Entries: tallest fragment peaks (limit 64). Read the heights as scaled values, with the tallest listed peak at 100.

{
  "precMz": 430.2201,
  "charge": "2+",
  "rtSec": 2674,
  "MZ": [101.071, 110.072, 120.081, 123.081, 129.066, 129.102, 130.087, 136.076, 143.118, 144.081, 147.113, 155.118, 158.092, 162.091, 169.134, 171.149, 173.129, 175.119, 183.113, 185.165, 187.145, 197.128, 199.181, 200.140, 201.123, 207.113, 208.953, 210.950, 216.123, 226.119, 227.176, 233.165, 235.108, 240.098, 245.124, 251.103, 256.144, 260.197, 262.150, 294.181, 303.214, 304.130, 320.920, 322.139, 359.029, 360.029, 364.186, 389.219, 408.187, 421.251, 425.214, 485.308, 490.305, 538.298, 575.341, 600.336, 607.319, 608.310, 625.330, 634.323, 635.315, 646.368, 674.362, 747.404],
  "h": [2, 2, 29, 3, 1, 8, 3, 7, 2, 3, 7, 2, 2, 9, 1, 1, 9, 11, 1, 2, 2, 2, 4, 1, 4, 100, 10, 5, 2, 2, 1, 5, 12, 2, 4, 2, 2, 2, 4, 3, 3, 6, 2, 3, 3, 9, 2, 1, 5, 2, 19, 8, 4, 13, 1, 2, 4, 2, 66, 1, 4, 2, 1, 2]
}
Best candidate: SFSLYSR (firm)
Mods: none | Elemental formula: C39H58N10O12 | Monoisotopic mass: 858.4236 Da | Share of listed intensity explained: 69% | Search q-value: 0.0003 | Measured neutral mass: 858.426 Da | Residues whose order the peaks leave open: S1-F2
Identified fragments: 120.081 [immonium F], 136.076 [immonium Y], 158.092 [y1-NH3], 173.129 [internal SL-CO], 175.119 [y1], 183.113 [internal SL-H2O], 201.123 [internal SL], 207.113 [a2], 235.108 [b2], 245.124 [y2-NH3], 251.103 [internal YS], 262.150 [y2], 304.130 [b3-H2O], 322.139 [b3], 364.186 [internal SLY], 408.187 [y3-NH3], 425.214 [y3], 538.298 [y4], 607.319 [y5-H2O], 625.330 [y5]

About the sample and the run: Sample origin: Mus musculus. Sample conditions: strain: E14 mouse embryonic stem cells; material: cell lysate; genotype: stable expression of human PADI4; extract: cyclic peptide pull-down. Digestion: trypsin. Instrument: Q Exactive; fragmentation: HCD.